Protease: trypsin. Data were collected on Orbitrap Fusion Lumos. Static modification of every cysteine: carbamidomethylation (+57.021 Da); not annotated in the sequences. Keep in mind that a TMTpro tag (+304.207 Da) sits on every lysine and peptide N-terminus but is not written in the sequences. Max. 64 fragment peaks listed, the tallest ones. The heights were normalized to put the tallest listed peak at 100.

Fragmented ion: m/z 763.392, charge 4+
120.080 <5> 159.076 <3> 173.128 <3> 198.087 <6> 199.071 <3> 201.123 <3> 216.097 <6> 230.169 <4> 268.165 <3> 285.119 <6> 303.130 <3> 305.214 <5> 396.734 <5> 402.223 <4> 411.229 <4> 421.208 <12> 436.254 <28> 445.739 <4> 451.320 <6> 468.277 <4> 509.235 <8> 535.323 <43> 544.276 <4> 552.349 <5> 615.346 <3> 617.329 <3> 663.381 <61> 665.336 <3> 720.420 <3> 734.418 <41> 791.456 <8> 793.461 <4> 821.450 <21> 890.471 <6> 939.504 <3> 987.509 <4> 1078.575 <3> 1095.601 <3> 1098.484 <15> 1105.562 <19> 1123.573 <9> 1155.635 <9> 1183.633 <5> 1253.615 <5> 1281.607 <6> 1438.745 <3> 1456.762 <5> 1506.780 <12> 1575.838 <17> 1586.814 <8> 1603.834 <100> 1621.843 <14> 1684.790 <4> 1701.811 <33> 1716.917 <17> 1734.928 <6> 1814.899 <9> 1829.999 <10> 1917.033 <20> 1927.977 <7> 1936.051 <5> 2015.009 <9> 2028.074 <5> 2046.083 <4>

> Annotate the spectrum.
421.21 -> y4, 617.33 -> y6, 1701.81 -> y15, 1814.90 -> y16, 1927.98 -> y17, 2015.01 -> y18, 436.25 -> b1, 535.32 -> b2, 663.38 -> b3, 734.42 -> b4, 821.45 -> b5, 1123.57 -> b8, 939.50 -> y9-98, 1095.60 -> y10-98, 1506.78 -> y14-98, 1603.83 -> y15-98, 1684.79 -> y15-17, 1716.92 -> y16-98, 1830.00 -> y17-98, 1917.03 -> y18-98, 890.47 -> b6-18, 1105.56 -> b8-18, 159.08 -> int(AS), 173.13 -> int(SL-28), 198.09 -> int(SQ-18), 201.12 -> int(SL), 216.10 -> int(SQ), 285.12 -> int(SSQ-18), 303.13 -> int(SSQ), 509.24 -> int(PPAQD), 665.34 -> int(PPAQDR), 120.08 -> imm. F, 305.21 -> whole tag

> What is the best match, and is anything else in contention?
MVQASSQSLLPPAQDRPRS(ph)PVPSAF - 99%

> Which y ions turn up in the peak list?
y4, y6, y15, y16, y17 and y18.

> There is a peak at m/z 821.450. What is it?
Identity of m/z 821.450: b5 - the first 5 residues (MVQAS), charge 1+.

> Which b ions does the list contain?
b1, b2, b3, b4, b5 and b8.

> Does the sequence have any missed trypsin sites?
Number missed: 1, directly after R18.